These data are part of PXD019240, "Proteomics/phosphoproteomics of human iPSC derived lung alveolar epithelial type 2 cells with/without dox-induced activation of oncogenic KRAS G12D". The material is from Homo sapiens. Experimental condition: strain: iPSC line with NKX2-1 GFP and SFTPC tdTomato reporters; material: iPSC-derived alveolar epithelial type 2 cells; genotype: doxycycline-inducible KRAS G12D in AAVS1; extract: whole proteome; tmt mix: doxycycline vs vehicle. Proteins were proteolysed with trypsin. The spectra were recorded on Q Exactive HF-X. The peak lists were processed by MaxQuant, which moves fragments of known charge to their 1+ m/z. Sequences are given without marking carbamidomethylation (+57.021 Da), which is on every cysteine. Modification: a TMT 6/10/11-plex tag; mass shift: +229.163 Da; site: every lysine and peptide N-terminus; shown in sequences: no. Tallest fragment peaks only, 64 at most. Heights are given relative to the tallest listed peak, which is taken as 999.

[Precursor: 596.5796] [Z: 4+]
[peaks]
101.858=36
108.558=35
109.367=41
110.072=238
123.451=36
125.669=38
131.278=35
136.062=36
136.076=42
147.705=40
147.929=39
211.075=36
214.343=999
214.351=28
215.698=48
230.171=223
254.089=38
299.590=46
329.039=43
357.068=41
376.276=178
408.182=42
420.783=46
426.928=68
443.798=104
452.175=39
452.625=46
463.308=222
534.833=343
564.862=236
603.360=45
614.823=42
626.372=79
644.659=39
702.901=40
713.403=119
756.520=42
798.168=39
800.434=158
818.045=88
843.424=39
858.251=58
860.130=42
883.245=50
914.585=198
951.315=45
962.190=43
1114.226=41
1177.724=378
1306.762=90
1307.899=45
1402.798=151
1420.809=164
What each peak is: 376.276 (y_1 +K); 463.308 (y_2 +S); 626.372 (y_3 +Y); 713.403 (y_4 +S); 800.434 (y_5 +S); 914.585 (b_4); 534.833 (b_6++ +PG); 603.360 (b_7++ +H); 1306.762 (b_8 +T); 1420.809 (b_9 +N); 1402.798 (b_9-H2O); 452.175 (NYSS internal); 110.072 (imm H); 136.076 (imm Y); 230.171 (whole tag)
Sequences that fit:
#1 AQKQPGHTNYSSYSK (prob. 99%)
Mods: only the fixed ones
Precursor error: -0.3 ppm
Matched intensity: 42%
Cleavages seen: 10 of 14
Protein: Retinoic acid-induced protein 1 (RAI1, Q7Z5J4)
Location: 1522-1536
Organism: Homo sapiens
Neutral mass: 2382.289 Da
Stretches of unproven order: A1-Q4, P5-G6